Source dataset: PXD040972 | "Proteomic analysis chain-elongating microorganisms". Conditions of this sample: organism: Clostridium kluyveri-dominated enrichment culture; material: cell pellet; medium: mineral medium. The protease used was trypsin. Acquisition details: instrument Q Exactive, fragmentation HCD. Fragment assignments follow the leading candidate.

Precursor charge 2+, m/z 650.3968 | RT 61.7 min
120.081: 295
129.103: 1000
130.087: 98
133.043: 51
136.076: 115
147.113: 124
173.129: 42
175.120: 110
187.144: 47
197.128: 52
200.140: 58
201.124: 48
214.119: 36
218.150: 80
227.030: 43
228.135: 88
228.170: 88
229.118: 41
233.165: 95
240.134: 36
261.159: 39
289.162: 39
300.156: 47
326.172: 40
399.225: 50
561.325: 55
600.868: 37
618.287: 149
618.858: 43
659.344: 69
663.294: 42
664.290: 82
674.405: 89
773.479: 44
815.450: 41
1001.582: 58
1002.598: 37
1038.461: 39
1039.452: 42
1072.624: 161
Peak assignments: 147.113 [y1], 218.150 [y2], 561.325 [y5], 674.405 [y6], 773.479 [y7], 1001.582 [y9], 1072.624 [y10], 600.868 [y11(2+)], 228.170 [b2], 129.103 [y1-H2O], 130.087 [y1-NH3], 200.140 [y2-H2O], 201.124 [y2-NH3], 300.156 [int. ADL], 399.225 [int. ADLV]
Suggested sequence: VKADLVITEIAK [high]
Modifications: none
Calculated mass: 1298.7810 Da
Mass error: -1.5 ppm
Share of listed intensity explained: 54%
Neutral mass: 1298.779 Da
Residues whose order the peaks leave open: D4-L5, T8-I10